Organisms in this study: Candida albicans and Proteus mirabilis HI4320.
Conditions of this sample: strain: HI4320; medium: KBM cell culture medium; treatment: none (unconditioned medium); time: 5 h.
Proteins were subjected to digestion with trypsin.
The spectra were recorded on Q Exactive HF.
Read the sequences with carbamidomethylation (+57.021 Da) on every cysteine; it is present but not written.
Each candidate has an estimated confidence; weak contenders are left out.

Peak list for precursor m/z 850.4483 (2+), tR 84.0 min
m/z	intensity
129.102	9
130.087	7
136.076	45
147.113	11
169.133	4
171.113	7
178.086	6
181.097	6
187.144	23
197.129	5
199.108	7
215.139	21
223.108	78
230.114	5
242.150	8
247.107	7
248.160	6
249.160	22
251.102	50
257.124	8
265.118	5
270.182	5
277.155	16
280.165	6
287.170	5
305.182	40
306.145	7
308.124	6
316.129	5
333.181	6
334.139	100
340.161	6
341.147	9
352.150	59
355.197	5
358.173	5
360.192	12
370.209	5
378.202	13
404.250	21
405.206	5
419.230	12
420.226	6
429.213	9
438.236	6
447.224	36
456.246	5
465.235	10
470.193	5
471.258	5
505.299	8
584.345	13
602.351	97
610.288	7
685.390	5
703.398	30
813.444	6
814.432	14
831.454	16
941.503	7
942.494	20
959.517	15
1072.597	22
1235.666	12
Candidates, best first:
1. SYTLYLQQTPTVGTK (prob. 0.99)
Mods: none
Molecular formula: C77H122N18O25
Mass error: -0.5 ppm
Bond coverage: 13 of 14
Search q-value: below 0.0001
From protein: Uncharacterized protein (PMI2757, B4EYS1)
Protein positions: 4-18
Taxon: Proteus mirabilis
Stretches of unproven order: S1-Y2
Peak labels: 147.113 (y1), 248.160 (y2), 305.182 (y3), 404.250 (y4), 505.299 (y5), 602.351 (y6), 703.398 (y7), 831.454 (y8), 959.517 (y9), 1072.597 (y10), 1235.666 (y11), 251.102 (b2), 352.150 (b3), 465.235 (b4), 129.102 (y1-18), 130.087 (y1-17), 287.170 (y3-18), 584.345 (y6-18), 685.390 (y7-18), 813.444 (y8-18), 814.432 (y8-17), 941.503 (y9-18), 942.494 (y9-17), 471.258 (y9-18(2+)), 334.139 (b3-18), 447.224 (b4-18), 610.288 (b5-18), 223.108 (a2), 171.113 (int TP-28), 181.097 (int TP-18), 187.144 (int TL-28), 197.129 (int TL-18), 199.108 (int TP), 215.139 (int TL), 230.114 (int QT), 242.150 (int LQ), 247.107 (int YT-18), 249.160 (int LY-28), 257.124 (int QQ), 265.118 (int YT), 277.155 (int LY), 340.161 (int QQT-18), 355.197 (int PTVG), 358.173 (int QQT), 360.192 (int YTL-18), 370.209 (int LQQ), 378.202 (int YTL), 456.246 (int PTVGT), 136.076 (imm(Y))